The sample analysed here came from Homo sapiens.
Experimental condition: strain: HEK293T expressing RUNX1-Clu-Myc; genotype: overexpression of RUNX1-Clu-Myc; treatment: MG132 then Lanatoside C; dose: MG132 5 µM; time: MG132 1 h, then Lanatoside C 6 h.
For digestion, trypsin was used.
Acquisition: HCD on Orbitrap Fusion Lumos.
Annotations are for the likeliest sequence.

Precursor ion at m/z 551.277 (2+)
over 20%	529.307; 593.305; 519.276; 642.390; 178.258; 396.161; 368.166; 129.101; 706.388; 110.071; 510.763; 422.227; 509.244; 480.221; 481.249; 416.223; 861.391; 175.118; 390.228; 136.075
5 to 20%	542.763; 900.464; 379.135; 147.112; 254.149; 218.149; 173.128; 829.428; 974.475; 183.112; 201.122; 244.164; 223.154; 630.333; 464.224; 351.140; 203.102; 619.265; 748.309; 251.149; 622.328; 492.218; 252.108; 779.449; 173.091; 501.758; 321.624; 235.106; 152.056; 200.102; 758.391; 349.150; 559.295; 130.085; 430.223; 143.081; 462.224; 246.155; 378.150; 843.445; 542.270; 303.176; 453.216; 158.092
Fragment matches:
110.071 Imm-H
158.092 y1-NH3
175.118 y1
246.155 y2
368.166 a4
378.150 b4-H2O
379.135 b4-NH3
390.228 y7-CH4SO 2+
396.161 b4
416.223 y4-CH4SO
422.227 y7 2+
464.224 b9 2+
480.221 y4
481.249 a5
492.218 b5-NH3
509.244 b5
519.276 p-CH4SO 2+
529.307 y5-CH4SO
542.270 p-H2O 2+
542.763 p-NH3 2+
593.305 y5
622.328 b6
642.390 y6-CH4SO
706.388 y6
779.449 y7-CH4SO
843.445 y7
Proposed peptide: SGNHILSM[Oxidation]AR
Probability correct: 0.99
Calculated monoisotopic mass: 1100.5397 Da; Source protein: Copine-8 (CPNE8, Q86YQ8); Organism: Homo sapiens
Further peaks fit a co-eluting peptide: VTAAQAGHFAK, 2+, precursor 550.80. Ions: y1 147.112, b2 201.122, y2 218.149, y5 559.295, y6 630.333, y7 758.391, y8 829.428, y9 900.464